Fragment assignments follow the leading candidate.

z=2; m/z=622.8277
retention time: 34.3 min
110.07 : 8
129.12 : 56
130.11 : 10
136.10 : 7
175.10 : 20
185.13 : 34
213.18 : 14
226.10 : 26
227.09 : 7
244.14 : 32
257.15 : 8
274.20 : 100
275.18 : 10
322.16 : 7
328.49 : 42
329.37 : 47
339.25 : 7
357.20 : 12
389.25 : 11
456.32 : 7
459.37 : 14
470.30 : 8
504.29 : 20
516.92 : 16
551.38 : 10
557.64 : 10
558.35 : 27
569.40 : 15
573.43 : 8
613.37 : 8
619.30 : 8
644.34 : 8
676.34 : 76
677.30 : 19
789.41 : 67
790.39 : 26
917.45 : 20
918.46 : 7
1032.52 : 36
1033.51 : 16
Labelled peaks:
  175.10 y1 +R
  274.20 y2 +V
  389.25 y3 +D
  504.29 y4 +D
  619.30 y5 +D
  676.34 y6 +G
  789.41 y7 +L
  917.45 y8 +K
  459.37 y8++
  1032.52 y9 +D
  516.92 y9++
  573.43 y10++ +L
  213.18 b2 +VL
  456.32 b4 +DK
  569.40 b5 +L
  257.15 y2-NH3
  551.38 b5-H2O
  185.13 a2
  677.30 y6 M+1
  790.39 y7 M+1
  918.46 y8 M+1
  1033.51 y9 M+1
Match: VLDKLGDDDVR 99%
Molecular formula: C52H89N15O20
Theoretical neutral mass: 1243.6408 Da
Precursor mass error: +0.0 ppm
From protein: Caprin-1 (Caprin1, Q60865)
Neutral mass: 1243.641 Da
Peptide ends: one end was not made by the enzyme
Residues the ladder does not order: none

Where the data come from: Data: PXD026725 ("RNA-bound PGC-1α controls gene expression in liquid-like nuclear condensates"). The sample material stems from Mus musculus. The study asks how the C-terminal domain of the transcriptional coactivator PGC-1α binds RNA and assembles protein complexes in muscle cells. Recombinant His-tagged PGC-1α CTD was used to pull down interacting proteins from C2C12 myotube nuclear extracts, with or without RNase treatment, against no-bait controls; TMT proteomics was also performed. Proteins were cut into peptides with trypsin. Fragment m/z values are accurate only to about 0.5.